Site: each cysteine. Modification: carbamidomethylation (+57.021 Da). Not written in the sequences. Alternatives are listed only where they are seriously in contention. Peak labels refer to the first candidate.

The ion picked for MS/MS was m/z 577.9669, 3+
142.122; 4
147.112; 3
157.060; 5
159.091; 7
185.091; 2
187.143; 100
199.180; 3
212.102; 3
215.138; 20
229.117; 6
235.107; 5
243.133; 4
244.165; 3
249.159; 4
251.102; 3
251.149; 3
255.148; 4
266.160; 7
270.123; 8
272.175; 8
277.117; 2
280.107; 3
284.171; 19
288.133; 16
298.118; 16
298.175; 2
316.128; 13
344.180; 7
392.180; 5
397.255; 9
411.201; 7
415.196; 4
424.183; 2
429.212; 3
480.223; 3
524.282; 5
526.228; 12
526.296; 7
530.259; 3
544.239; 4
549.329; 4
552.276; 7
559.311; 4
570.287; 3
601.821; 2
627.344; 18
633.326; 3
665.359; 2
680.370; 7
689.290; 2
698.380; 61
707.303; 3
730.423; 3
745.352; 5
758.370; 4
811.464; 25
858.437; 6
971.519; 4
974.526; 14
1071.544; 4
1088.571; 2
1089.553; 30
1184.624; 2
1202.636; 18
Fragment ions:
y1	147.11
y2	284.17
y3	397.26
y4	526.30
y5	627.34
y6	698.38
y7	811.46
y8	974.53
y9	1089.55
y10	1202.64
y10++	601.82
b2	215.14
b3	344.18
b4	530.26
b6	758.37
y2-H2O	266.16
y6-H2O	680.37
y9-H2O	1071.54
y10-H2O	1184.62
a2	187.14
internal LN(+0.98)	229.12
internal IE	243.13
internal LH	251.15
internal EW-CO	288.13
internal EW-H2O	298.12
internal EW	316.13
internal LN(+0.98)Y	392.18
internal IEW-H2O	411.20
internal WLN(+0.98)	415.20
internal IEW	429.21
internal EWLN(+0.98)	544.24
immonium W	159.09
Best match: TIEWLN(+0.98)YIATELHK, more likely than not; alternatively TLEWLN(+0.98)YIATELHK, less likely
These differ only by I and L, which have the same mass.
Observed mass: 1730.879 Da

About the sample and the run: Enzymatic digestion was performed using trypsin. Precursors were fragmented using HCD; instrument: Orbitrap Fusion Lumos.